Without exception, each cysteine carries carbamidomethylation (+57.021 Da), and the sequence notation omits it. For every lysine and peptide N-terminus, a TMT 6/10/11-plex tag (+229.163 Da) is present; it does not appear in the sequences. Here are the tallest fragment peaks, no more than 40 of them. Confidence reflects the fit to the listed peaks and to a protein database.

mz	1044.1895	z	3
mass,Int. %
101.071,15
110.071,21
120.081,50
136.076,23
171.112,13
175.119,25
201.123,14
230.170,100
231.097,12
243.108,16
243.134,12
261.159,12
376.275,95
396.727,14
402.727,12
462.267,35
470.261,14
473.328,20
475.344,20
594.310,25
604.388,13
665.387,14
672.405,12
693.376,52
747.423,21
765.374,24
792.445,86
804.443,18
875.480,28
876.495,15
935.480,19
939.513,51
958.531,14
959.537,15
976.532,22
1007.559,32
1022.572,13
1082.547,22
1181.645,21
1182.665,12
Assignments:
m/z 101.071: imm(Q)
m/z 120.081: imm(F)
m/z 175.119: y_1
m/z 230.170: whole tag
m/z 243.108: AGN internal
m/z 462.267: y_4
m/z 747.423: b_4
m/z 765.374: y_7
m/z 804.443: b_5
m/z 875.480: b_6
m/z 935.480: y_9
m/z 976.532: b_7
m/z 1082.547: y_10
Possible peptides:
* EFLQGATVTEASAGNDDIFGLSTDSLSR (0.90)
PTMs: only the fixed ones
Elemental formula: C131[13C]4H213N34[15N]O50
Calculated mass: 3129.5305 Da
Precursor mass error: +5.2 ppm
Share of listed intensity explained: 38%
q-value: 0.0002
Protein: Rab-3A-interacting protein (Rab3ip, Q62739)

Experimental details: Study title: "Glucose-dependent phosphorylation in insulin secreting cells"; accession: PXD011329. The sample was sourced from Rattus norvegicus. Conditions of this sample: strain: INS-1E; material: cell lysate; medium: Krebs-Ringer bicarbonate HEPES buffer; extract: TiO2 phosphopeptide-enriched; multiplexed conditions: high glucose 16.7 mM and low glucose 2.5 mM at 5, 30 and 60 min. Protease used: trypsin. Measurements were performed with LTQ Orbitrap Elite as the instrument.